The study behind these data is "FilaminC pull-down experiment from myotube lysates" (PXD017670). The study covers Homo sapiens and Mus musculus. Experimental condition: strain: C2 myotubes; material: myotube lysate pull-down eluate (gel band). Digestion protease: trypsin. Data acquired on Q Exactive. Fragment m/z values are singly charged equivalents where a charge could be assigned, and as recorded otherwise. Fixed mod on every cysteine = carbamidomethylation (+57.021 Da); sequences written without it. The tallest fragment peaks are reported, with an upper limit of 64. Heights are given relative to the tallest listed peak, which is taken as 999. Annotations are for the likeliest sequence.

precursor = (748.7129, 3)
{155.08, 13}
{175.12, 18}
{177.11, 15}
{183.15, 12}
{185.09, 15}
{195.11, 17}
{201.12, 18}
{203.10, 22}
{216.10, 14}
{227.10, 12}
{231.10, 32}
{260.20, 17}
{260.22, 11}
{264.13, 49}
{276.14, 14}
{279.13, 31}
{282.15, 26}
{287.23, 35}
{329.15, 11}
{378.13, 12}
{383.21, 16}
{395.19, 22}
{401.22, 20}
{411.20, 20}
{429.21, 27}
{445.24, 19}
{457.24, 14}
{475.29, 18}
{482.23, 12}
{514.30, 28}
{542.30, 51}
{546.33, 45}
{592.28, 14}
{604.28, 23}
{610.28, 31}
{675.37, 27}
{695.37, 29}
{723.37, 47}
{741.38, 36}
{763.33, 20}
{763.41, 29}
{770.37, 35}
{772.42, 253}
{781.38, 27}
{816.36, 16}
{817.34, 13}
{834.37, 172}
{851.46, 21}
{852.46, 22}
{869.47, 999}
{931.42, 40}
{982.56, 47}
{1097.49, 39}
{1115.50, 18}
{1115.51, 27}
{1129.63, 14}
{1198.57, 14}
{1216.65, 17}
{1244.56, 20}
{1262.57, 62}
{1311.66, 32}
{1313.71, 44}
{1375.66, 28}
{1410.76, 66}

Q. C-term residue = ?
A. Lysine, i.e. K.

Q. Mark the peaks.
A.
- 260.20: y2
- 475.29: y4
- 546.33: y5
- 675.37: y6
- 772.42: y7
- 869.47: y8
- 982.56: y9
- 1129.63: y10
- 1216.65: y11
- 1313.71: y12
- 1410.76: y13
- 231.10: b2
- 378.13: b3
- 763.33: b6
- 834.37: b7
- 931.42: b8
- 1115.50: b10
- 1262.57: b11
- 1375.66: b12
- 851.46: y8-H2O
- 770.37: b7-CH4SO
- 816.36: b7-H2O
- 817.34: b7-NH3
- 1097.49: b10-H2O
- 1198.57: b11-CH4SO
- 1244.56: b11-H2O
- 1311.66: b12-CH4SO
- 203.10: a2
- 185.09: PS internal
- 195.11: PP internal
- 216.10: SQ internal
- 227.10: PE internal
- 264.13: PPS-H2O internal
- 276.14: M(ox)K internal
- 282.15: PPS internal
- 329.15: QEA internal
- 395.19: EAPP internal
- 429.21: PPSF internal
- 445.24: PSFL internal
- 457.24: KQEA internal
- 482.23: PPEAS internal
- 542.30: PPSFL internal
- 610.28: PPEASQ internal

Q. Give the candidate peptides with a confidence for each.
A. TEM(ox)KQEAPPSFLPPEASQLK
Probability correct: 0.99
Competing matches: none found

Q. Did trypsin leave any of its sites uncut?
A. The sequence shows 1: after K4.

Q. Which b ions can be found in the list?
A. b2, b3, b6, b7, b8, b10, b11 and b12.

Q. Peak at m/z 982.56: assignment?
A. m/z: 982.56 | Ion: y9 | Description: the last 9 residues (LPPEASQLK), charge 1+